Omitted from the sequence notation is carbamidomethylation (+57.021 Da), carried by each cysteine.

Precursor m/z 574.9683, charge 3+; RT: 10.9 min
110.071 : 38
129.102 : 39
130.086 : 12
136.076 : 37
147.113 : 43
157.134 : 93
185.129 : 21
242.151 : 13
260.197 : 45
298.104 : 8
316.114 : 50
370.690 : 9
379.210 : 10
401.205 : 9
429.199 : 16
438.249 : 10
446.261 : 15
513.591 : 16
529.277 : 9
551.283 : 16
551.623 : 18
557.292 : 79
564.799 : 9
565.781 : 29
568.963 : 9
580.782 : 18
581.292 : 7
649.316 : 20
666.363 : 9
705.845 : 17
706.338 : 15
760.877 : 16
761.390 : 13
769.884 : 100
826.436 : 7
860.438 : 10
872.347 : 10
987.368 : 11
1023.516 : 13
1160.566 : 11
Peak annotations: 769.88 (y14(2+)); 157.13 (a2); 147.11 (y1); 129.10 (y1-H2O); 110.07 (H immonium); 136.08 (Y immonium); 185.13 (b2); 649.32 (y11(2+)); 580.78 (y10(2+)); 705.85 (y12(2+)); 760.88 (y14-H2O(2+)); 513.59 (y14(3+)); 242.15 (b3); 1023.52 (y9); 761.39 (y14-NH3(2+)); 130.09 (y1-NH3); 1160.57 (y10); 438.25 (y4); 379.21 (GALH internal); 860.44 (y8); 529.28 (b10(2+)); 568.96 (prec-H2O(3+)); 666.36 (y6); 826.44 (y15(2+))
Peptide: ALGALHHYGHVEGPHK - very high
Modifications: none
Theoretical neutral mass: 1721.8750 Da
Share of listed intensity explained: 63%
Bond coverage: 11 of 15
Source protein: Mannosyl-oligosaccharide glucosidase (Mogs, Q80UM7)
Protein positions: 759-774
Species: Mus musculus
Cleavage: one end was not made by the enzyme
Order not shown by the fragments: G9-H10, V11-E12, G13-H15

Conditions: Biological source: Mus musculus. Digestion was done with trypsin. These are HCD spectra acquired on Orbitrap Exploris 480.